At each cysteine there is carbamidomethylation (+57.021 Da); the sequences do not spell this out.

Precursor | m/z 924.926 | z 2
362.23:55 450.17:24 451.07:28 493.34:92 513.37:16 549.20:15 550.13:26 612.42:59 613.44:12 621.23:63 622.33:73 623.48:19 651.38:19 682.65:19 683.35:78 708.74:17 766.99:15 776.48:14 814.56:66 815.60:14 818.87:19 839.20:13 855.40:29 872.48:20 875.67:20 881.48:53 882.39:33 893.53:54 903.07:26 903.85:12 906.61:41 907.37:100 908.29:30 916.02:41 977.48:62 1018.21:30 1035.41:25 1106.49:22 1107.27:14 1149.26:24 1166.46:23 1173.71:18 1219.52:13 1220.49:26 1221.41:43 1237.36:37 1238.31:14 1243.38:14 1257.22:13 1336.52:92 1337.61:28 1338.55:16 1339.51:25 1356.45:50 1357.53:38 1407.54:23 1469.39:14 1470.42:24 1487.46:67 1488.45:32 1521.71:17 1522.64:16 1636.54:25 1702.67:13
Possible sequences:
1. VIDNADDEYMALMSQK(+6) (secure, 99%)
Modified residues: a heavy SILAC label on K16 | Formula: C71[13C]6H123N19O29S2 | Calculated monoisotopic mass: 1847.8377 Da | Intensity explained: 42% | Backbone bonds with an ion: 11 of 15 | Protein match: Calcium channel YVC1 (YVC1, Q12324) | Location: 465-480 | Precursor neutral mass: 1847.837 Da
Peak labels: b5 513.37, y5 612.42, y5 M+1 613.44, y6 683.35, y7 814.56, y7 M+1 815.60, y14^2 818.87, b8-NH3 855.40, b8 872.48, y15^2 875.67, parent-H2O^2 916.02, y8 977.48, b9 1035.41, y9 1106.49, b10-NH3 1149.26, b10 1166.46, b11-H2O 1219.52, b11-NH3 1220.49, y10 1221.41, b11 1237.36, b11 M+1 1238.31, y11 1336.52, y11 M+1 1337.61, y12 1407.54, y13 1521.71, y13 M+1 1522.64, y14 1636.54

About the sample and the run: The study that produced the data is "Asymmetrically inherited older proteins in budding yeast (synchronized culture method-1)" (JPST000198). Organism of origin: Saccharomyces cerevisiae. The study looks for older proteins that are asymmetrically kept by budding yeast mother cells during division. Cells were synchronized in G1 with alpha-factor mating pheromone, then grown through one cycle while newly made proteins were labelled with a stable isotope amino acid. Mother and daughter cells were then separated and analysed in three datasets, each split into fractions. Proteins were subjected to digestion with trypsin. Instrument = LTQ Orbitrap. Fragment tolerance: 0.5 m/z.